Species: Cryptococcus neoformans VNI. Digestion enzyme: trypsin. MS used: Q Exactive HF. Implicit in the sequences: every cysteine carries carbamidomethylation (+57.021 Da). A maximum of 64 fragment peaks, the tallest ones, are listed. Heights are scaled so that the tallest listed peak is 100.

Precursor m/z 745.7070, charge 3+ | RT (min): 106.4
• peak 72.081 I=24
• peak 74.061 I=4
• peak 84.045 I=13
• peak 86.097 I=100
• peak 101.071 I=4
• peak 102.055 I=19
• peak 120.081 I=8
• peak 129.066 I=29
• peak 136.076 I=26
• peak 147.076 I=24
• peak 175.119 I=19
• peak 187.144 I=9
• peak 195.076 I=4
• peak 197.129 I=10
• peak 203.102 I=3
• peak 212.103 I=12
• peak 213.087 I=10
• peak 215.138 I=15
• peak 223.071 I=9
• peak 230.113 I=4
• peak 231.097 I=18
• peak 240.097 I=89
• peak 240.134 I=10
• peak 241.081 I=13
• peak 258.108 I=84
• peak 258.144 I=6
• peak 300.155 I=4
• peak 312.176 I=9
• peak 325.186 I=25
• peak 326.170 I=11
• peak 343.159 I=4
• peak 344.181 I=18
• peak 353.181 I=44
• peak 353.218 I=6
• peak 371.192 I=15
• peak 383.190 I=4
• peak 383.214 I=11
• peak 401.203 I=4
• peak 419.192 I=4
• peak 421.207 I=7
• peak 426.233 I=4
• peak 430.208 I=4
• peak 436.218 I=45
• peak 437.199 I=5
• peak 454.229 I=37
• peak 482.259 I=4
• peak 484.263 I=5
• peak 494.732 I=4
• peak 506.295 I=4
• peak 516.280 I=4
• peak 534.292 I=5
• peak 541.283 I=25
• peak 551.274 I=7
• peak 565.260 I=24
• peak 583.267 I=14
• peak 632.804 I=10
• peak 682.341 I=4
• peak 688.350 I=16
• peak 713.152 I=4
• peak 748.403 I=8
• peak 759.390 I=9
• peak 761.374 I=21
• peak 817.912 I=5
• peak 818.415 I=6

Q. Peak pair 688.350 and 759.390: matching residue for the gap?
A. The distance between the peaks is 71.040, which fits the residue mass of alanine (A), 71.037.

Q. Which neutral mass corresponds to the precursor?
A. From (m/z − 1.00728) × 3 we get 2234.099 Da.

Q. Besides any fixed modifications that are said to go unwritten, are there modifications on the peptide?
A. No, none.

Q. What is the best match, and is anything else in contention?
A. EQLTELGTVYINDAFGTAHR
Posterior probability: 0.99

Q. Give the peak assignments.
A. 86.097 -> imm L/I; 240.097 -> b2-H2O+; 258.108 -> b2+; 353.181 -> b3-H2O+; 454.229 -> b4-H2O+; 136.076 -> imm Y; 541.283 -> y5+; 72.081 -> imm V; 761.374 -> y14++; 175.119 -> y1+; 102.055 -> a1+; 231.097 -> internal-TE; 344.181 -> internal-LTE; 688.350 -> y6+; 371.192 -> b3+; 215.138 -> internal-LT; 583.267 -> b5-H2O+; 241.081 -> b2-NH3+; 84.045 -> imm E-H2O; 383.214 -> y3+; 326.170 -> internal-LTE-H2O; 197.129 -> internal-LT-H2O; 240.134 -> internal-GTV-H2O; 213.087 -> internal-TE-H2O; 632.804 -> y11++; 312.176 -> y2+; 759.390 -> y7+; 187.144 -> internal-LT-CO; 120.081 -> imm F; 421.207 -> internal-GTVY; 551.274 -> y10++; 818.415 -> y15++ isotope; 258.144 -> internal-GTV; 817.912 -> y15++; 484.263 -> y4+; 230.113 -> a2+; 401.203 -> internal-TELG; 101.071 -> imm Q; 682.341 -> y12++; 300.155 -> internal-ELG; 494.732 -> y9++; 343.159 -> internal-IND; 74.061 -> imm T; 203.102 -> internal-TE-CO

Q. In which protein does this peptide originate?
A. Phosphoglycerate kinase (CNAG_03358, J9VQN8), residues 151 to 170.

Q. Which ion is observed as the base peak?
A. The peak at m/z 86.097 belongs to imm L/I, i.e. the immonium ion of leucine or isoleucine.

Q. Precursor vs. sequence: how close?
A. The calculated m/z equals 745.7062; accordingly, the error equals +1.1 ppm.